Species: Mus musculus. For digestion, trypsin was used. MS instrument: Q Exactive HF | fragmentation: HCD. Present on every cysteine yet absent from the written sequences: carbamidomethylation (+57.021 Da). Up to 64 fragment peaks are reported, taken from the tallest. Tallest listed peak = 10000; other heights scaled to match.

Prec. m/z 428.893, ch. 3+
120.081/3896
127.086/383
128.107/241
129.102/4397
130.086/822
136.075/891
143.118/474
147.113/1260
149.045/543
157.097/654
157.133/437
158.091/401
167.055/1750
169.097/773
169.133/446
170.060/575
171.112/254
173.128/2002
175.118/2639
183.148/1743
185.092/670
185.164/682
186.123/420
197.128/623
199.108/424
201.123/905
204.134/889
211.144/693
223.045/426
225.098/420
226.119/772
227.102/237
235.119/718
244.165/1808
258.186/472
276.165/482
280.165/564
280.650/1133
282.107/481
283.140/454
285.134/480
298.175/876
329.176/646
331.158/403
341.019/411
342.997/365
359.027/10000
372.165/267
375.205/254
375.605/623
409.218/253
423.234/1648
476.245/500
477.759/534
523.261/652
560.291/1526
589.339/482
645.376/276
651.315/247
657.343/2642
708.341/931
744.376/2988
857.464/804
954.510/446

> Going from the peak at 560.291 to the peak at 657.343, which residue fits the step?
Subtraction gives 97.052, which matches the residue mass of proline (P) (97.053).

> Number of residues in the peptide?
Residue count: 11.

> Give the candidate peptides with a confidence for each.
  KDSPISPHFTR, almost certain

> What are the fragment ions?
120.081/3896 F immonium
127.086/383 unassigned
128.107/241 unassigned
129.102/4397 unassigned
130.086/822 unassigned
136.075/891 unassigned
143.118/474 unassigned
147.113/1260 unassigned
149.045/543 unassigned
157.097/654 unassigned
157.133/437 unassigned
158.091/401 y1-NH3
167.055/1750 unassigned
169.097/773 unassigned
169.133/446 unassigned
170.060/575 unassigned
171.112/254 unassigned
173.128/2002 unassigned
175.118/2639 y1
183.148/1743 unassigned
185.092/670 unassigned
185.164/682 unassigned
186.123/420 unassigned
197.128/623 unassigned
199.108/424 unassigned
201.123/905 unassigned
204.134/889 unassigned
211.144/693 unassigned
223.045/426 unassigned
225.098/420 unassigned
226.119/772 b2-H2O
227.102/237 b2-NH3
235.119/718 unassigned
244.165/1808 unassigned
258.186/472 unassigned
276.165/482 y2
280.165/564 int SPI-H2O
280.650/1133 y4²⁺
282.107/481 unassigned
283.140/454 unassigned
285.134/480 unassigned
298.175/876 int SPI
329.176/646 y5²⁺
331.158/403 b3
341.019/411 unassigned
342.997/365 unassigned
359.027/10000 unassigned
372.165/267 unassigned
375.205/254 unassigned
375.605/623 unassigned
409.218/253 unassigned
423.234/1648 y3
476.245/500 unassigned
477.759/534 y8²⁺
523.261/652 unassigned
560.291/1526 y4
589.339/482 unassigned
645.376/276 unassigned
651.315/247 unassigned
657.343/2642 y5
708.341/931 unassigned
744.376/2988 y6
857.464/804 y7
954.510/446 y8

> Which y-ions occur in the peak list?
y1, y2, y3, y4, y5, y6, y7 and y8.

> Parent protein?
Lipopolysaccharide-responsive and beige-like anchor protein (Lrba, Q9ESE1), residues 977 to 987.